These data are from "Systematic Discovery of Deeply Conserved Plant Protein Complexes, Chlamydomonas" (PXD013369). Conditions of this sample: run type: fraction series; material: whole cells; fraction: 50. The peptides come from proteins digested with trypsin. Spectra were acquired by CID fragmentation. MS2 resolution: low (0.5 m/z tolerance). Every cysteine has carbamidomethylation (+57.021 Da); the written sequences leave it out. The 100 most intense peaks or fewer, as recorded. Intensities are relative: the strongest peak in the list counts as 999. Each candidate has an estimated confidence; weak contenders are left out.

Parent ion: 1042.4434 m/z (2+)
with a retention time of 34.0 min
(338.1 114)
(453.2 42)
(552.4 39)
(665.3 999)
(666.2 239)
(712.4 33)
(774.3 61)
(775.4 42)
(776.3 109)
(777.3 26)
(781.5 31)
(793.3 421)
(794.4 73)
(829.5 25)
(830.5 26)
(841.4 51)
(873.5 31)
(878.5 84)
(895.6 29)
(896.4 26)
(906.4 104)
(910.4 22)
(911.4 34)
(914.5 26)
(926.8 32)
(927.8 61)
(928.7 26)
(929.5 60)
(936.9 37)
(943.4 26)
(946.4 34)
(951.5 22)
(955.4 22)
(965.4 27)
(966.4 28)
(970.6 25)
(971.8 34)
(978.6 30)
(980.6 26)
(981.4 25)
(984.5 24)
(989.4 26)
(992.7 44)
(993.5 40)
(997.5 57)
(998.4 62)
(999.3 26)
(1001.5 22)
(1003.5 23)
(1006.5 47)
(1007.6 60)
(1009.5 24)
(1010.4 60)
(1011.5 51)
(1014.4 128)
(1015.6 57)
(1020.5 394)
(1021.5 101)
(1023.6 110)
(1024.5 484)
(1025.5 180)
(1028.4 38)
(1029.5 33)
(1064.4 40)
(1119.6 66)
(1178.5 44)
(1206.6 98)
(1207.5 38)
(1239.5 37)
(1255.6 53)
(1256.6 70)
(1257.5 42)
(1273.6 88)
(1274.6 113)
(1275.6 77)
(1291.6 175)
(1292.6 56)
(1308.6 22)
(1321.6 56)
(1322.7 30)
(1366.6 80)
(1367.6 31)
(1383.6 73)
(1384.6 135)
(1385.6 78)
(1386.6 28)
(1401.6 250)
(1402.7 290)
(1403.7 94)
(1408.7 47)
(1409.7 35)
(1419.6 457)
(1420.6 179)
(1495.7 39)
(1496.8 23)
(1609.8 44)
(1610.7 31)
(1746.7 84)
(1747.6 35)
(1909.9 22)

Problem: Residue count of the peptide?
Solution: 20 residues.

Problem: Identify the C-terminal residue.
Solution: Arginine, symbol R.

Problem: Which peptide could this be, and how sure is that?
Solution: GSSAGDNSSDSVNLQPDDYR (0.99)

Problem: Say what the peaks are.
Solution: 338.1 y2, 453.2 y3, 665.3 y5, 666.2 y5 iso1, 776.3 y6-NH3, 777.3 y6-NH3 iso1, 793.3 y6, 794.4 y6 iso1, 878.5 b10, 906.4 y7, 965.4 b11, 1003.5 y8-NH3, 1014.4 y19(2+), 1020.5 y8, 1021.5 y8 iso1, 1064.4 b12, 1119.6 y9, 1178.5 b13, 1206.6 y10, 1207.5 y10 iso1, 1273.6 b14-H2O, 1274.6 b14-NH3, 1275.6 b14-NH3 iso1, 1291.6 b14, 1292.6 b14 iso1, 1321.6 y11, 1322.7 y11 iso1, 1401.6 b15-H2O, 1402.7 b15-NH3, 1403.7 b15-NH3 iso1, 1408.7 y12, 1409.7 y12 iso1, 1419.6 b15, 1420.6 b15 iso1, 1495.7 y13, 1496.8 y13 iso1, 1609.8 y14, 1610.7 y14 iso1, 1746.7 b18, 1747.6 b18 iso1, 1909.9 b19

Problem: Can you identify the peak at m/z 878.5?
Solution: m/z 878.5 is labelled b10, which refers to the first 10 residues (GSSAGDNSSD), charge 1+.